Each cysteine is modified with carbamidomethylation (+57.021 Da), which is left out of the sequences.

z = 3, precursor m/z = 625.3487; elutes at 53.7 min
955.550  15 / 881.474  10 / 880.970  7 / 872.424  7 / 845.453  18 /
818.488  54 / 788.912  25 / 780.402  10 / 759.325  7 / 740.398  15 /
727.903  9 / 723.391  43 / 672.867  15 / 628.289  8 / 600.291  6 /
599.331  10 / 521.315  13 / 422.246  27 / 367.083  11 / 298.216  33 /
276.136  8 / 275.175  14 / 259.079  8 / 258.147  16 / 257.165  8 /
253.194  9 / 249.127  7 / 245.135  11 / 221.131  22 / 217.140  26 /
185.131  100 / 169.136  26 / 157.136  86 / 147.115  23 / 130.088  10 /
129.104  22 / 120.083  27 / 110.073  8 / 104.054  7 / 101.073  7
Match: LALMTFNQHPSIVFQK (99%)
Molecular formula: C87H136N22O22S
Precursor error: +17.2 ppm
Share of listed intensity explained: 87%
Bonds covered: 12 of 15
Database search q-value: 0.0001
From protein: Riboflavin biosynthesis protein (ribF, A0A2R7ZZV4)
Protein positions: 52-67
Protein's organism: Carnobacterium divergens
Neutral mass: 1873.024 Da
Order taken from the database: N7-Q8, P10-I12
Peak assignments: y1 147.115 | y2 275.175 | y3 422.246 | y4 521.315 | y7 818.488 | y8 955.550 | y10^2 599.331 | y11^2 672.867 | y12^2 723.391 | y13^2 788.912 | y14^2 845.453 | y15^2 880.970 | b2 185.131 | b3 298.216 | y1-18 129.104 | y1-17 130.088 | y2-18 257.165 | y2-17 258.147 | y13-17^2 780.402 | a2 157.136 | int(LM-28) 217.140 | int(TF-28) 221.131 | int(LM) 245.135 | int(TF) 249.127 | int(FQ) 276.136 | imm Q 101.073 | imm M 104.054 | imm H 110.073 | imm F 120.083 | y15^2 isotope 881.474

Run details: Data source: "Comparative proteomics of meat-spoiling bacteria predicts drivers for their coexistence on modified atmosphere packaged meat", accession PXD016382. Recorded for this sample: material: bacterial cells; medium: meat simulation medium; time: exponential growth phase. The proteins were cleaved with trypsin. The measurements used Q Exactive HF-X as the mass spectrometer and HCD for fragmentation.